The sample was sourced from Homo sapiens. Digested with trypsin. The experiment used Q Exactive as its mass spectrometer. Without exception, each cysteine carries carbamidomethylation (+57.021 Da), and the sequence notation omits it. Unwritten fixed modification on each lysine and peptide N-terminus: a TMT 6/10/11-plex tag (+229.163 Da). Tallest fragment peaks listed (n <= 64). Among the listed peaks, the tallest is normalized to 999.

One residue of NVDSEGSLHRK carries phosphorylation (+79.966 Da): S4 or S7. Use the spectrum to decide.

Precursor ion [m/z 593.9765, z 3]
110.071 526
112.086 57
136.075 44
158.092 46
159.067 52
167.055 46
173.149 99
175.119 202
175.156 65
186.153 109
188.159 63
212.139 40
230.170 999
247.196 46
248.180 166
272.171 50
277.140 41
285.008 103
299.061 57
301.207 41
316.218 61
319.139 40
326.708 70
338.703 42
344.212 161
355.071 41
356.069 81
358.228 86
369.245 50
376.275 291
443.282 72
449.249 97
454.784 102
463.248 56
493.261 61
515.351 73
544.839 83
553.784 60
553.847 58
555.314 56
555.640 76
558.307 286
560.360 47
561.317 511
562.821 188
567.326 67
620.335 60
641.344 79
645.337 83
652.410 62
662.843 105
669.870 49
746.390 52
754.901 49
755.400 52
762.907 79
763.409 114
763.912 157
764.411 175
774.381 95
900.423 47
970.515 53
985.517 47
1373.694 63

The modification is on S7: NVDSEGS[Phospho]LHRK. Compatible with b4 at 645.337 and b5 at 774.381: S7. Not compatible: S4.

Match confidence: firm, 99%
Interpreted peaks:
immonium H	110.071
immonium R-NH3	112.086
tag ion	230.170
a1	316.218
y3-NH3(2+)	326.708
b1	344.212
y1	376.275
b2	443.282
y6-H3PO4(2+)	454.784
y2-NH3	515.351
b3	558.307
precursor-H3PO4(3+)	561.317
y8-H3PO4(2+)	562.821
y9-H3PO4(2+)	620.335
b4	645.337
y3-NH3	652.410
y10-H3PO4(2+)	669.870
a5	746.390
b5	774.381
b7-H3PO4	900.423